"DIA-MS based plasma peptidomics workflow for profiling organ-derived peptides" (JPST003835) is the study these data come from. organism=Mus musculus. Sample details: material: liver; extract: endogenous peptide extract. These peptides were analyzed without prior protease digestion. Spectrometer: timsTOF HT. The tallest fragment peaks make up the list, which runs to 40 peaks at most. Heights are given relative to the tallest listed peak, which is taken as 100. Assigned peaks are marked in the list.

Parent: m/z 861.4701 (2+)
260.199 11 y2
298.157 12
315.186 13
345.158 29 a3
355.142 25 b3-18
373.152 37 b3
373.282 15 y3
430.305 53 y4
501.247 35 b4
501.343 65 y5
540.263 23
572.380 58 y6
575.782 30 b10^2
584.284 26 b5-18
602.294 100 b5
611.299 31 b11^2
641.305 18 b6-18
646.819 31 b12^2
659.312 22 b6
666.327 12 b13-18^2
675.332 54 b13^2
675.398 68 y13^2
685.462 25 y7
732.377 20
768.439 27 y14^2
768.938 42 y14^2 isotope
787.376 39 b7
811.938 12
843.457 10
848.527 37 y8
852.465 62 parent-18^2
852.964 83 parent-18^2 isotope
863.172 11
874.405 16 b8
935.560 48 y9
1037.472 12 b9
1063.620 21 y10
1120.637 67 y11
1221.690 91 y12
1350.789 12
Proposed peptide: (ac)-GSWKTGQSYLAAGLLK (confidence 0.99)
Elemental formula: C79H124N20O23 | Calculated mass: 1720.9148 Da | Mass error: +6.3 ppm | Explained intensity: 92% | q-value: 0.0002 | From protein: Peroxisomal trans-2-enoyl-CoA reductase (Pecr, Q99MZ7) | Neutral mass: 1720.926 Da | Order not shown by the fragments: G1-S2, L15-K16